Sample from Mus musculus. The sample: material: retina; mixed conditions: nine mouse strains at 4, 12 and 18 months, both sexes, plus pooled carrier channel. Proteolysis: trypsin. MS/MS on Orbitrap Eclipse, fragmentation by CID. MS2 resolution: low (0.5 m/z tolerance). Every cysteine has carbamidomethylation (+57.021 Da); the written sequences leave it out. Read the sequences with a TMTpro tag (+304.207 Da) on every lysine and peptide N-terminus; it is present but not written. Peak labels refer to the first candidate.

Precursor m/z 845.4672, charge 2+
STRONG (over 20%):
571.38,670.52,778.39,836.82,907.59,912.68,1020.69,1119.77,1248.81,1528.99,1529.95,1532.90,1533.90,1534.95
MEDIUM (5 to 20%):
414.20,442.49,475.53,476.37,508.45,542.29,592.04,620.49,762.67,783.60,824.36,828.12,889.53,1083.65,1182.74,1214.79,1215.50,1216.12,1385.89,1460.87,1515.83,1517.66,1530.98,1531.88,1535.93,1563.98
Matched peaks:
y4 508.45
y7 778.39
y8 907.59
y9 1020.69
y10 1119.77
y11 1248.81
b1 442.49
b2 571.38
b3 670.52
b4 783.60
b5 912.68
b7 1083.65
b7²⁺ 542.29
b8 1182.74
b8²⁺ 592.04
b9²⁺ 620.49
b11 1515.83
y8-H2O 889.53
b10-NH3 1385.89
precursor-H2O²⁺ 836.82
Plausible peptides: {"HEVLEGNVGYLR": "99%"}
Chemical formula: C69[13C]7H121N19[15N]2O22 | Theoretical neutral mass: 1688.9171 Da | Precursor mass error: +1.6 ppm | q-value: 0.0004 | Order taken from the database: G6-N7, Y10-L11